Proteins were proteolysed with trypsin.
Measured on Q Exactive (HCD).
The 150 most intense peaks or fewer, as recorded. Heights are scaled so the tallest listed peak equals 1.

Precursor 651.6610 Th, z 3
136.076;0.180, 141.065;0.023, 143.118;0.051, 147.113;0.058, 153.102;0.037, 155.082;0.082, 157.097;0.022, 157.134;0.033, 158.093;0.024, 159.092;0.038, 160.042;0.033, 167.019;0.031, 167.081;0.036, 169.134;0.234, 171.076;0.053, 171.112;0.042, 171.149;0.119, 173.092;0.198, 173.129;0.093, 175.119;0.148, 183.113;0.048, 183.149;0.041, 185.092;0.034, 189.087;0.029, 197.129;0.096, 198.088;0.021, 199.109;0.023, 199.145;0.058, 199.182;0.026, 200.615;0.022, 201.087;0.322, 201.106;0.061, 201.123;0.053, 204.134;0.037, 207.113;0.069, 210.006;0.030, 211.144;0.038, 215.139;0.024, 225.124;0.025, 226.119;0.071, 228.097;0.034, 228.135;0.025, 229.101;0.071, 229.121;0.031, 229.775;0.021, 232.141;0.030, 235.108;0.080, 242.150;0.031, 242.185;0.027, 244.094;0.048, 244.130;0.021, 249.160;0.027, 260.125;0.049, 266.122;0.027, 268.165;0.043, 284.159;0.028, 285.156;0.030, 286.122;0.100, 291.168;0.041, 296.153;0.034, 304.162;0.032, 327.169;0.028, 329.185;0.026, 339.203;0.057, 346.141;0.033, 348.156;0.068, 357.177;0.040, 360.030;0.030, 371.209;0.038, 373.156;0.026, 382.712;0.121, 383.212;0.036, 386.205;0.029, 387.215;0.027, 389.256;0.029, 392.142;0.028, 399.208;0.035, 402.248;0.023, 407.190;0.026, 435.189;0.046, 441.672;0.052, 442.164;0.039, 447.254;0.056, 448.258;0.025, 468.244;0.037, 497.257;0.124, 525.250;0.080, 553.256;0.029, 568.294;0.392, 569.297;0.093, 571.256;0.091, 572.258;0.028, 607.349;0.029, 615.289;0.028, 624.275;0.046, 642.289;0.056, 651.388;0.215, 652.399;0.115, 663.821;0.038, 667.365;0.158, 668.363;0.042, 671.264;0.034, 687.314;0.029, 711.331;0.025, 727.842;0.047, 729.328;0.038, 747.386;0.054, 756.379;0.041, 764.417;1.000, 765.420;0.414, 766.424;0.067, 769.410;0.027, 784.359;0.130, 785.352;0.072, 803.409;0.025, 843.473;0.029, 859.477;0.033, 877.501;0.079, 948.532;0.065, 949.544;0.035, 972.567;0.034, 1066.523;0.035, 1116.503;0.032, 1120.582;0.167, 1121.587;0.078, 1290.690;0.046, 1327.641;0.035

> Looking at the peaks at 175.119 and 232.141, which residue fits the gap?
Measured gap 57.022 versus residue mass 57.021: a match to glycine (G).

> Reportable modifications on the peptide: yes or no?
Nope.

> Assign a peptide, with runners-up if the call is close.
  AEFSPMGLGDAIPVAGAHGR: 99%

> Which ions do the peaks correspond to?
  143.118 int GL-CO
  157.097 int SP-CO
  158.093 y1-NH3
  167.081 int SP-H2O
  169.134 int PV-CO
  171.112 int GL
  173.092 a2
  175.119 y1
  183.149 int IP-CO
  185.092 int SP
  197.129 int PV
  201.087 b2
  201.106 int PM-CO
  207.113 int FS-CO
  211.144 int IP
  228.135 int GLG
  229.101 int PM
  232.141 y2
  235.108 int FS
  244.094 int GDA
  268.165 int PVA
  286.122 int PMG
  348.156 b3
  357.177 int LGDA
  373.156 int SPMG
  382.712 y8^2+
  383.212 y8^2+ 13C
  399.208 int PMGL
  407.190 a4
  435.189 b4
  497.257 y5
  568.294 y6
  569.297 y6 13C
  571.256 int PMGLGD
  572.258 int PMGLGD 13C
  667.365 y7
  668.363 y7 13C
  747.386 y8-NH3
  764.417 y8
  765.420 y8 13C
  766.424 y8 13C2
  803.409 y17^2+
  877.501 y9
  948.532 y10
  949.544 y10 13C
  1120.582 y12
  1121.587 y12 13C
  1290.690 y14